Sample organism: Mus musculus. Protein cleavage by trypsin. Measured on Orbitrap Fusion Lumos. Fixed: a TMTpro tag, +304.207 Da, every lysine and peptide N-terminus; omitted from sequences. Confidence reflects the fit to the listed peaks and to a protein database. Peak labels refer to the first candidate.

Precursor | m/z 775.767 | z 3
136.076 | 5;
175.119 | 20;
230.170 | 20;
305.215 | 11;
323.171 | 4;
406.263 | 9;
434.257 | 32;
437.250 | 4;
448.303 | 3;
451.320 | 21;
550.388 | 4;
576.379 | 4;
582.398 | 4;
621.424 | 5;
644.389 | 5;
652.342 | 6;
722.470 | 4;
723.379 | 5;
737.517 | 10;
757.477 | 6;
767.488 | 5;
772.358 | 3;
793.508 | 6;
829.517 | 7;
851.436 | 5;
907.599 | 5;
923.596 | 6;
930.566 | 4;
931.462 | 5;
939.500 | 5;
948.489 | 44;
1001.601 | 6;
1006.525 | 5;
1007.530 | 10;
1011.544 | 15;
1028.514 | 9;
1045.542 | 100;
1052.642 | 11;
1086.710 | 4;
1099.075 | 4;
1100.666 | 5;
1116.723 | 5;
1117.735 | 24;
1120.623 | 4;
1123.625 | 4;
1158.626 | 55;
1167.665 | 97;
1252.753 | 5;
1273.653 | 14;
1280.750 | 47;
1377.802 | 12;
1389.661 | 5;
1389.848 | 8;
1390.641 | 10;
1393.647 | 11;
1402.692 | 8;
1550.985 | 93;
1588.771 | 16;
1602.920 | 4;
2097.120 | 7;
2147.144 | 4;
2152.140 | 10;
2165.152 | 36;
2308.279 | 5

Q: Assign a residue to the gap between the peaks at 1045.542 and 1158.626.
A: Gap: 113.084 | Match: leucine or isoleucine (L/I) | Residue mass: 113.084

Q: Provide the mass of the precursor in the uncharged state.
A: The expression (m/z − 1.00728) × 3 evaluates to 2324.279 Da.

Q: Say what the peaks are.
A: 175.119 y1, 437.250 y3, 652.342 y5, 723.379 y6, 851.436 y7, 948.489 y8, 1045.542 y9, 1158.626 y10, 1273.653 y11, 1402.692 y12, 1588.771 y13, 737.517 b1, 923.596 b2, 1052.642 b3, 1167.665 b4, 1280.750 b5, 1377.802 b6, 1602.920 b8, 931.462 y8-NH3, 1028.514 y9-NH3, 1252.753 a5, 323.171 int(PPQ), 136.076 Y immonium, 305.215 tag ion

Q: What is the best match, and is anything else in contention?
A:
1. KWEDLPPQAQSYVR (0.99)

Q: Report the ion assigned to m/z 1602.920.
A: The m/z 1602.920 peak is b8, meaning the first 8 residues (KWEDLPPQ), charge 1+.

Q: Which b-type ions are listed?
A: b1, b2, b3, b4, b5, b6 and b8.

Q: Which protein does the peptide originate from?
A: Adenylosuccinate synthetase isozyme 1 (Adss1, P28650), residues 418 to 431.

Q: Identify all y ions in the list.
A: y1, y3, y5, y6, y7, y8, y9, y10, y11, y12 and y13.